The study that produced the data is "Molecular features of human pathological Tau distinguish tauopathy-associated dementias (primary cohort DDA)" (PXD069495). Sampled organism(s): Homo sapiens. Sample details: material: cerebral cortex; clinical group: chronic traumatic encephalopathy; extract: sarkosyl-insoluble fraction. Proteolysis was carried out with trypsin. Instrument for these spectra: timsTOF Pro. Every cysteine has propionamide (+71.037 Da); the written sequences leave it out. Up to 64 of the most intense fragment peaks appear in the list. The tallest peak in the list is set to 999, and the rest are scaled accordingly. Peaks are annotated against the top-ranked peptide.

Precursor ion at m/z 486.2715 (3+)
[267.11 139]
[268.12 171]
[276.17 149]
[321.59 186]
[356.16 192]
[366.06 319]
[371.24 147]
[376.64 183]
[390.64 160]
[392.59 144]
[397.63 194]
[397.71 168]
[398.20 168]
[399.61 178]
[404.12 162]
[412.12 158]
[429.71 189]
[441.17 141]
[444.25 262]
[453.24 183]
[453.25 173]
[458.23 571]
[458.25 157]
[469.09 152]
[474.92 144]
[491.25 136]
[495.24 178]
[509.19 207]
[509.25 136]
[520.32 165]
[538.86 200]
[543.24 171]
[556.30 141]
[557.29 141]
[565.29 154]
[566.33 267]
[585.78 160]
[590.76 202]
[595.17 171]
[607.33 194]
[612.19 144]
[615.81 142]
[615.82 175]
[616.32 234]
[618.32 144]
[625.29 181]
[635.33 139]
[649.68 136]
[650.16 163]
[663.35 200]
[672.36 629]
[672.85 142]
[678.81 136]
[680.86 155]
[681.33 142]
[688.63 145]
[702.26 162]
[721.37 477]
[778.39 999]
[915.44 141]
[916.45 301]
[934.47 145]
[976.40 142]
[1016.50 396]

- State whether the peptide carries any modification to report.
  No.

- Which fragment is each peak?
  276.17: y2
721.37: y6
778.39: y7
915.44: y8
458.23: y8^2
1016.50: y9
565.29: y10^2
615.81: y11^2
672.36: y12^2
556.30: y10-H2O^2
663.35: y12-H2O^2
453.25: int(TLTH)

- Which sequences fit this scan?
  1. ILTLTHGTAVCTR (99%)

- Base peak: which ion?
  The peak at m/z 778.39 comes from y7, that is, the last 7 residues (GTAVCTR), charge 1+.

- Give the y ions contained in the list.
  y2, y6, y7, y8, y9, y10, y11 and y12.